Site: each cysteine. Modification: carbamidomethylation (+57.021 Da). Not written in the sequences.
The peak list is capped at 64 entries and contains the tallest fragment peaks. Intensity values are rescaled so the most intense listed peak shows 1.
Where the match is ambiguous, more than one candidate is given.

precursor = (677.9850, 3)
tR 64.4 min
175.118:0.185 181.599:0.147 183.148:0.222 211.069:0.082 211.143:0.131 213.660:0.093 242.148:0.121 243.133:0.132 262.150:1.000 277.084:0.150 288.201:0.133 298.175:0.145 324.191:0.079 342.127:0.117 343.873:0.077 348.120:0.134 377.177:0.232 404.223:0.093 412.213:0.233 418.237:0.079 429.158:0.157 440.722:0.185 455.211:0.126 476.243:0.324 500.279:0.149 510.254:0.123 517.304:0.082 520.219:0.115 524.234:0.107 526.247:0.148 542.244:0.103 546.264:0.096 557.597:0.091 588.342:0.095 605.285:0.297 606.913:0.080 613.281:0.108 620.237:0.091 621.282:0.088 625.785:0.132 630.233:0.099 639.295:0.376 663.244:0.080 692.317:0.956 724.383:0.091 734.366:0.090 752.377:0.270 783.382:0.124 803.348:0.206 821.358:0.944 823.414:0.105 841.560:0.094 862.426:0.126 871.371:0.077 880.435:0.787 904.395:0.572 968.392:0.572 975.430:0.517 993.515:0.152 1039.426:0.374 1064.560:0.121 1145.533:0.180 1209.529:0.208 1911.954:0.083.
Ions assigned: y1 175.118; y2 262.150; y3 377.177; y4 476.243; y5 605.285; y6 692.317; y7 821.358; y8 968.392; y9 1039.426; y9²⁺ 520.219; y11 1209.529; b2 211.143; b3 298.175; b5 510.254; b6 639.295; b7 752.377; b8 823.414; b9 880.435; b10 993.515; b11 1064.560; y7-H2O 803.348; y8-CH4SO 904.395; y9-CH4SO 975.430; y11-CH4SO 1145.533; b6-H2O 621.282; b7-H2O 734.366; b9-H2O 862.426; a2 183.148; a7 724.383; int. LAG 242.148; int. EL 243.133; int. M[Oxidation]E 277.084; int. PDE 342.127; int. AM[Oxidation]E 348.120; int. SPDE 429.158; int. PDEL 455.211; int. PDELA 526.247
Top candidate: PISPDELAGLAM[Oxidation]ESEVDSR, probability 99%
Modifications: oxidation on M12; Calculated monoisotopic mass: 2030.9467 Da; Precursor mass error: -6.6 ppm; Intensity explained: 79%; Cleavage: one end was not made by the enzyme

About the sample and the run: Cleavage enzyme: trypsin. Spectra from Orbitrap Fusion Lumos, fragmentation method HCD.